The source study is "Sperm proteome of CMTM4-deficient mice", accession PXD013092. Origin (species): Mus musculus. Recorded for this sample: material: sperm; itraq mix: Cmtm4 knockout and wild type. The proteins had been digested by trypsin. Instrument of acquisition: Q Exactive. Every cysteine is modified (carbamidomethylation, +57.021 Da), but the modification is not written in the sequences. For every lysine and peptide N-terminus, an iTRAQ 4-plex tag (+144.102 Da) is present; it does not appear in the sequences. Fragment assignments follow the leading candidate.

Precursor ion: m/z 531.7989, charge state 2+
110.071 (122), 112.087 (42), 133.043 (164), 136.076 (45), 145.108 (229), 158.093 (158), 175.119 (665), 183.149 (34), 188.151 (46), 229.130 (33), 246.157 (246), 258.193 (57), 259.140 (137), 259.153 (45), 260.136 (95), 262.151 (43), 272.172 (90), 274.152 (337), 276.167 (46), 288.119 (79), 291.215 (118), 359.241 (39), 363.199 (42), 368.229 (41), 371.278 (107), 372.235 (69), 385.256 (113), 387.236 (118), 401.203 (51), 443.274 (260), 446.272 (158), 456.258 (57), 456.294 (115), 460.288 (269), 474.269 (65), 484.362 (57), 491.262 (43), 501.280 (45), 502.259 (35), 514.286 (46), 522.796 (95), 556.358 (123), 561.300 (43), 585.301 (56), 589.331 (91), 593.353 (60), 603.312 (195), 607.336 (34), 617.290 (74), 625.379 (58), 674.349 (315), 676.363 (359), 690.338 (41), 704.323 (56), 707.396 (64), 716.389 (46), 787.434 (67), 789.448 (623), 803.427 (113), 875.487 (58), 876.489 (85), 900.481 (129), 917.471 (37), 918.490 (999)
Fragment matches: y1 (175.119), y7 (789.448), y6 (676.363), b1 (274.152), b5 (674.349), y4 (460.288), a1 (246.157), cleaved tag (145.108), b4 (603.312), a3 (446.272), y1-NH3 (158.093), y2-NH3 (259.140), b2 (387.236), precursor-H2O(2+) (522.796), y5 (589.331), internal SEA (288.119), b6 (787.434), b3 (474.269), b3-H2O (456.258), b4-H2O (585.301), internal LSEA (401.203), y2 (276.167), immonium R-NH3 (112.087), a2 (359.241)
Top hit: ELSEALTR
Estimated probability: 99%
Modifications: only the fixed ones
Formula: C42[13C]3H79N12[15N]O16
Monoisotopic mass: 1061.5839 Da
Precursor mass error: -0.6 ppm
Cleavages seen: 7 of 7
Protein's organism: Mus musculus
Precursor neutral mass: 1061.583 Da
Residues the ladder does not order: none